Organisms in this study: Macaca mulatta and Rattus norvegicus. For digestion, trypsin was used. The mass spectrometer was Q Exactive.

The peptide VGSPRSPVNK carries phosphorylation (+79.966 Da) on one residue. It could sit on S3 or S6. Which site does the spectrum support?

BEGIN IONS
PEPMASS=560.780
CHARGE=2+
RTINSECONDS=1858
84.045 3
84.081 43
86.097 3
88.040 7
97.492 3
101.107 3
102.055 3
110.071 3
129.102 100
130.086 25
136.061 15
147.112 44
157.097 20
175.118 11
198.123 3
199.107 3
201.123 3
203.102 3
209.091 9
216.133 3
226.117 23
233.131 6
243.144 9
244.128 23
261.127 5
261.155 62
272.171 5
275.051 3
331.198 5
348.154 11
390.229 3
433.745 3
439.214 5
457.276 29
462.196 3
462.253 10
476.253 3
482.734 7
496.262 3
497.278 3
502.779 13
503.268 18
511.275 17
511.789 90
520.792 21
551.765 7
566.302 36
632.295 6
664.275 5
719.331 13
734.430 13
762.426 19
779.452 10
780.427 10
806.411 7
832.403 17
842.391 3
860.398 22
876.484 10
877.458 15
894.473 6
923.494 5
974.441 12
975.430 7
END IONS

A fit to y7 2+ at 439.214 and b5 at 497.278 is obtained with S6 and not with S3. S6 is the modified position, so the peptide reads VGSPRS[+79.9663]PVNK.

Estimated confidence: firm
Annotated peaks:
- y1, 147.112
- y2, 261.155
- y4, 457.276
- y7 2+, 439.214
- y8 2+, 482.734
- b2, 157.097
- b3, 244.128
- b5, 497.278
- b6, 664.275
- b8, 860.398
- b9, 974.441
- y1-NH3, 130.086
- y2-H2O, 243.144
- y7-H3PO4, 779.452
- y7-H3PO4 2+, 390.229
- y8-H3PO4 2+, 433.745
- y9-H3PO4, 923.494
- y9-H3PO4 2+, 462.253
- b3-H2O, 226.117
- b6-H3PO4, 566.302
- b8-H3PO4, 762.426
- b8-H2O, 842.391
- a2, 129.102
- a3, 216.133
- a8, 832.403
- parent-H3PO4 2+, 511.789
- parent-H2O 2+, 551.765
- imm K-NH3, 84.081
- imm K, 101.107